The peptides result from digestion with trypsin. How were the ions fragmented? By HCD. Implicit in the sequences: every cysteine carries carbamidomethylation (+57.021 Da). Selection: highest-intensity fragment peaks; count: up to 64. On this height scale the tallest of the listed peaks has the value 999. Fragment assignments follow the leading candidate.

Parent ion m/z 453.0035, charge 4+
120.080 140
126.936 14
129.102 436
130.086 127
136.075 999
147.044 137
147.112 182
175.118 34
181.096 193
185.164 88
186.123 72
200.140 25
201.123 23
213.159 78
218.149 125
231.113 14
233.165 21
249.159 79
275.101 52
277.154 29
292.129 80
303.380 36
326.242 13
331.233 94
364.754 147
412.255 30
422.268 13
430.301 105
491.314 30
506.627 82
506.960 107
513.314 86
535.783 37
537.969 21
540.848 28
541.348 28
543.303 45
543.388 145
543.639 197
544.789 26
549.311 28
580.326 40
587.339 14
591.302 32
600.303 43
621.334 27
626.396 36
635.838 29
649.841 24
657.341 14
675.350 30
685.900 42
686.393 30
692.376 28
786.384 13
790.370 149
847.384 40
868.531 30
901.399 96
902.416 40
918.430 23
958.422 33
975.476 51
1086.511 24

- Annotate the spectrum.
  147.112 = y(1) +K, 218.149 = y(2) +A, 331.233 = y(3) +L, 430.301 = y(4) +V, 543.388 = y(5) +L, 364.754 = y(7)^2+ +GK, 422.268 = y(8)^2+ +D, 685.900 = y(12)^2+, 506.627 = y(13)^3+ +F, 549.311 = y(14)^3+ +Q, 292.129 = b(2) +YQ, 129.102 = y(1)-H2O, 130.086 = y(1)-NH3, 200.140 = y(2)-H2O, 201.123 = y(2)-NH3, 275.101 = b(2)-NH3, 185.164 = LV-CO internal, 186.123 = GK internal, 213.159 = LV internal, 326.242 = LVL internal, 120.080 = F immonium, 136.075 = Y immonium, 506.960 = y(13)^3+ isotope

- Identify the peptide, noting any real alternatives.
  #1 YQFLREEDGKLVLAK	almost certain

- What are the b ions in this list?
  b2.

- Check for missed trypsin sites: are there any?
  2, namely after R5 and K10.

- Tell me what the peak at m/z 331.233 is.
  m/z 331.233 = y(3); the last 3 residues (LAK), charge 1+.

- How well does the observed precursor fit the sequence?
  +0.9 ppm, based on a calculated m/z of 453.0031.